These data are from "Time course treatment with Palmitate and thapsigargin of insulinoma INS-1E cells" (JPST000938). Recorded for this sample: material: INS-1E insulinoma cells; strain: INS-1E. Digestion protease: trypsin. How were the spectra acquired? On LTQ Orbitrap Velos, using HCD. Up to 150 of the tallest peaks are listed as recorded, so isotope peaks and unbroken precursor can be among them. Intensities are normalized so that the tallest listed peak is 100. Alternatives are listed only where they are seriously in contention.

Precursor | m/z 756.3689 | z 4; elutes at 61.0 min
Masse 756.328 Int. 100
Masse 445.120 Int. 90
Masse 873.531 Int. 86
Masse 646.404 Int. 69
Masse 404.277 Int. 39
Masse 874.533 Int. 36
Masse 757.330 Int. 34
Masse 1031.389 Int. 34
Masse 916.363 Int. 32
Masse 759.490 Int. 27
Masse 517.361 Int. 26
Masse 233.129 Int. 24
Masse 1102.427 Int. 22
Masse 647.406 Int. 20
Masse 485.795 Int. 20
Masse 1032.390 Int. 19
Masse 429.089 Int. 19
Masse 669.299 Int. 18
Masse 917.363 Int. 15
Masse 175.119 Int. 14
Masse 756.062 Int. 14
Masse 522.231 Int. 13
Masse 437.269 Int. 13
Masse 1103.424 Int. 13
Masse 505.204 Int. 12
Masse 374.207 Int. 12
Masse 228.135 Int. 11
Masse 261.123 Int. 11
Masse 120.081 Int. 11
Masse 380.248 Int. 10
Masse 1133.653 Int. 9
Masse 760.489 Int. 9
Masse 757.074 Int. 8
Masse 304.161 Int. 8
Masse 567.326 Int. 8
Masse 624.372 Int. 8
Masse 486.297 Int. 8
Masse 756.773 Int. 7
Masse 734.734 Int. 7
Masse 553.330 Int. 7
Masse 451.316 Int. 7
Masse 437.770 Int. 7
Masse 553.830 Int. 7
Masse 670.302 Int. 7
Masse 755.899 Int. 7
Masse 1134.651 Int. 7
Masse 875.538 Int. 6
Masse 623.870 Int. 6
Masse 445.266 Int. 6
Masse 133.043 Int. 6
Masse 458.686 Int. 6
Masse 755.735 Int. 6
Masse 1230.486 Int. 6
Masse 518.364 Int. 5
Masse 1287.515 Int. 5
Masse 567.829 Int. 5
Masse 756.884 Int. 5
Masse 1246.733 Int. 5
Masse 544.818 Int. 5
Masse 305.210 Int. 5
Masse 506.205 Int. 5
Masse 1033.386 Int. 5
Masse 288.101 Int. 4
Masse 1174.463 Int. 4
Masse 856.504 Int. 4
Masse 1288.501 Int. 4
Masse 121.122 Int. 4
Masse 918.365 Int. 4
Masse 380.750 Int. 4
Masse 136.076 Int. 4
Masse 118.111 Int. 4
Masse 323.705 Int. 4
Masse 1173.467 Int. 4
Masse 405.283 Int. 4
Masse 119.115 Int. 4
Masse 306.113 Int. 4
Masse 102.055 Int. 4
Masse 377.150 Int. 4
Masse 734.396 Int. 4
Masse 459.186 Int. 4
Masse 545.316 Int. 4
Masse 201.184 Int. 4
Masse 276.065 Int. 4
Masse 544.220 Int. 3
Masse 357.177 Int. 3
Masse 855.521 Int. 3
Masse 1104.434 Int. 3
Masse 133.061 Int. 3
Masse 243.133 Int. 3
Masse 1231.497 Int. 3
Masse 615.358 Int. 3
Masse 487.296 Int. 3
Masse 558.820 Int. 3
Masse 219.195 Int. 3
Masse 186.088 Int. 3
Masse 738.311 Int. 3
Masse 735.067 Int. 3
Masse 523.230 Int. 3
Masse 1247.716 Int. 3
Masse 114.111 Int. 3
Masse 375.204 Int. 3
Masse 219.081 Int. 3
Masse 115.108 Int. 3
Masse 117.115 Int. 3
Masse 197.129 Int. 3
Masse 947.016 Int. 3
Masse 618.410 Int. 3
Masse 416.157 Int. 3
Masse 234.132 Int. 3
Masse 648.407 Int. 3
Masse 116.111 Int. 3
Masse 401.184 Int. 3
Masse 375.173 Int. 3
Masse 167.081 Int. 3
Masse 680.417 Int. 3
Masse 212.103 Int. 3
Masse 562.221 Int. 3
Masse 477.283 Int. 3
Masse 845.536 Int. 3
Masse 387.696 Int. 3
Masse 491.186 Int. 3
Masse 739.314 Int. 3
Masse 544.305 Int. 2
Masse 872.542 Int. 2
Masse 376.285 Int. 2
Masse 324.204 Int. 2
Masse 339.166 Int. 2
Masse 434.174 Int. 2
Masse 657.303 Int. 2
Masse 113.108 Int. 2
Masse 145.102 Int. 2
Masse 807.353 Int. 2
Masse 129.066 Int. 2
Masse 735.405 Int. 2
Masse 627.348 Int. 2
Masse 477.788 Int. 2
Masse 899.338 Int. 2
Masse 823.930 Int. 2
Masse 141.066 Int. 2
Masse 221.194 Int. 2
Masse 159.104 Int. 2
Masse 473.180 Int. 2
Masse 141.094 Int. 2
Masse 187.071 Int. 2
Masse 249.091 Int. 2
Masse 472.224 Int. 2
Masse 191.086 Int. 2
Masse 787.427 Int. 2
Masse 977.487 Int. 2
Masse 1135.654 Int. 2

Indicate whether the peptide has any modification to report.
Yes, the peptide bears an iTRAQ 8-plex tag on the N-terminus, oxidation on M12, carbamidomethylation on C19 and dioxidation on W22.

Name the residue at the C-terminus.
R, that is, arginine.

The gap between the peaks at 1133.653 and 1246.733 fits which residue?
Between the peaks lies a gap of 113.080, matching leucine or isoleucine (L/I), for which the residue mass is 113.084.

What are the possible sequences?
[+304.2054]-VIEINPYLLGTM[+15.9949]AGGAADC[+57.0215]SFW[+31.9898]ER
How sure: 90%

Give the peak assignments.
m/z 873.531: b(5)
m/z 646.404: b(3)
m/z 404.277: b(1)
m/z 874.533: b(5) 13C
m/z 1031.389: y(7)
m/z 916.363: y(6)
m/z 759.490: b(4)
m/z 517.361: b(2)
m/z 233.129: internal PY-CO
m/z 1102.427: y(8)
m/z 647.406: b(3) 13C
m/z 1032.390: y(7) 13C
m/z 669.299: y(4)
m/z 917.363: y(6) 13C
m/z 175.119: y(1)
m/z 522.231: y(3)
m/z 1103.424: y(8) 13C
m/z 505.204: y(3)-NH3
m/z 374.207: internal PYL
m/z 228.135: internal IN
m/z 261.123: internal PY
m/z 1133.653: b(7)
m/z 760.489: b(4) 13C
m/z 304.161: y(2)
m/z 670.302: y(4) 13C
m/z 1134.651: b(7) 13C
m/z 875.538: b(5) 13C2
m/z 133.043: immonium C(cam)
m/z 458.686: y(6)++
m/z 1230.486: y(10)
m/z 518.364: b(2) 13C
m/z 1287.515: y(11)
m/z 1246.733: b(8)
m/z 305.210: tag ion
m/z 506.205: y(3)-NH3 13C
m/z 1033.386: y(7) 13C2
m/z 288.101: internal GTM[+15.9949]-H2O
m/z 1174.463: y(9) 13C
m/z 856.504: b(5)-NH3
m/z 1288.501: y(11) 13C
m/z 121.122: reporter
m/z 918.365: y(6) 13C2
m/z 136.076: immonium Y
m/z 118.111: reporter
m/z 1173.467: y(9)
m/z 405.283: b(1) 13C
m/z 119.115: reporter
m/z 306.113: internal GTM[+15.9949]
m/z 102.055: immonium E
m/z 377.150: internal GTM[+15.9949]A
m/z 459.186: y(6)++ 13C
m/z 276.065: internal DC[+57.0215]
m/z 357.177: internal EIN
m/z 855.521: b(5)-H2O
m/z 1104.434: y(8) 13C2
m/z 243.133: internal IE
m/z 1231.497: y(10) 13C
m/z 487.296: internal PYLL
m/z 186.088: internal AGG
m/z 523.230: y(3) 13C
m/z 1247.716: b(8) 13C
m/z 114.111: reporter
m/z 375.204: internal PYL 13C
m/z 219.081: internal M[+15.9949]A
m/z 115.108: reporter
m/z 117.115: reporter
m/z 618.410: a(3)
m/z 234.132: internal PY-CO 13C
m/z 648.407: b(3) 13C2
m/z 116.111: reporter
m/z 212.103: internal NP
m/z 845.536: a(5)
m/z 544.305: internal PYLLG
m/z 376.285: a(1)
m/z 339.166: internal EIN-H2O
m/z 113.108: reporter
m/z 129.066: internal AG
m/z 899.338: y(6)-NH3
m/z 187.071: internal AD
m/z 249.091: internal TM[+15.9949]
m/z 191.086: internal M[+15.9949]A-CO
m/z 1135.654: b(7) 13C2